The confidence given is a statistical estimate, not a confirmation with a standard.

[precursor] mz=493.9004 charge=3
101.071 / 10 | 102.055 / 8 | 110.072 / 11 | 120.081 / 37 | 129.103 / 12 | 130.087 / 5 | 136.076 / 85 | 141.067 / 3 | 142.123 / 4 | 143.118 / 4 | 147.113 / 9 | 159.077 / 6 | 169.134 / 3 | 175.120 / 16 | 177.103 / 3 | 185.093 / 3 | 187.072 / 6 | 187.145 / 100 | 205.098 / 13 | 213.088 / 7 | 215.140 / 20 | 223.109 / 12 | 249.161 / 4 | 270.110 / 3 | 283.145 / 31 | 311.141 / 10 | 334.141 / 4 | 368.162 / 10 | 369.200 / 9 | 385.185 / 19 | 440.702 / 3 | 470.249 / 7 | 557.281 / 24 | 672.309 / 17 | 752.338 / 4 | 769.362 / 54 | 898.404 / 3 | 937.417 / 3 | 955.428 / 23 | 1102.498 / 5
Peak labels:
* 175.12 = y1 +R
* 369.20 = y3 +GH
* 470.25 = y4 +T
* 557.28 = y5 +S
* 672.31 = y6 +D
* 769.36 = y7 +P
* 385.19 = y7^2
* 898.40 = y8 +E
* 955.43 = y9 +G
* 1102.50 = y10 +F
* 215.14 = b2 +TL
* 752.34 = y7-17
* 440.70 = y8-18^2
* 937.42 = y9-18
* 187.15 = a2
* 141.07 = TG-18 internal
* 159.08 = TG internal
* 177.10 = FG-28 internal
* 185.09 = PD-28 internal
* 187.07 = GE internal
* 205.10 = FG internal
* 213.09 = PD internal
* 283.15 = YF-28 internal
* 311.14 = YF internal
* 334.14 = FGE internal
* 368.16 = YFG internal
* 102.06 = imm E
* 110.07 = imm H
* 120.08 = imm F
* 136.08 = imm Y
Possible sequences:
1. TLYFGEPDSTGHR (99%)
Chemical formula: C65H94N18O22
Calculated monoisotopic mass: 1478.6790 Da
Mass error: +0.2 ppm
Share of listed intensity explained: 89%
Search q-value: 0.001
Residues whose order the peaks leave open: T1-L2, G11-H12

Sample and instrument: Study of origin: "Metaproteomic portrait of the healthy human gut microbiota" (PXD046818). The sample: organism: human gut metagenome; material: feces; clinical group: healthy. Enzymatic digestion was performed using trypsin. The fragmentation method was HCD, and the measurements were made on orbitrap.